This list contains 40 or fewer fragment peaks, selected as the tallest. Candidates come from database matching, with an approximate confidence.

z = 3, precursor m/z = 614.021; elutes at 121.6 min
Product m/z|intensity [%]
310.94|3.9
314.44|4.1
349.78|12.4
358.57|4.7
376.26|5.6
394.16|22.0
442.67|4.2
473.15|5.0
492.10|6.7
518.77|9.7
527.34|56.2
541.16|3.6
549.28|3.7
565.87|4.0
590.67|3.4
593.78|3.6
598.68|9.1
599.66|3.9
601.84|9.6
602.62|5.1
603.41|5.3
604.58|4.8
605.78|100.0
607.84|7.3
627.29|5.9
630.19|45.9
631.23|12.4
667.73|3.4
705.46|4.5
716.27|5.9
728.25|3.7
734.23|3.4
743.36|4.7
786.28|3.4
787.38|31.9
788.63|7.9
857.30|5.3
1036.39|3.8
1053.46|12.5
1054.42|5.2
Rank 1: [TMT6plex]-NSLTAAPVNLPGTSLR
Confidence in the match: high, 90%
Mods: a TMT 6/10/11-plex tag on the N-terminus
Formula: C77[13C]4H139N22[15N]O25
Share of listed intensity explained: 76%
Bonds covered: 7 of 15
What each peak is: b5-H2O++ = 349.78, b6++ = 394.16, y10-NH3++ or y10-H2O++ = 518.77, y10++ = 527.34, b9++ = 549.28, y12++ = 598.68, b10++ = 605.78, b4-H2O = 627.29, y6 = 630.19, y6 M+1 = 631.23, y14++ = 705.46, b5 = 716.27, y7 = 743.36, b6 = 787.38, y8 = 857.30, y10 = 1053.46, y10 M+1 = 1054.42

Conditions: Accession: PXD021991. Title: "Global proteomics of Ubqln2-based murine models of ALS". Species listed for the study: Homo sapiens and Mus musculus. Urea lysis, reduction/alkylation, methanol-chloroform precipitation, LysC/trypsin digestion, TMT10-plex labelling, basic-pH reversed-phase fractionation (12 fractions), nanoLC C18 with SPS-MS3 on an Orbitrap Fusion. Sample details: material: hippocampus; tmt channels: Ubqln2 knockout and wild type littermates mixed; method: TMT10-plex SPS-MS3, Orbitrap Fusion; fraction: 10. The digesting enzyme was trypsin. Fragmentation technique: CID. Expect fragment mass errors of up to 0.5 m/z.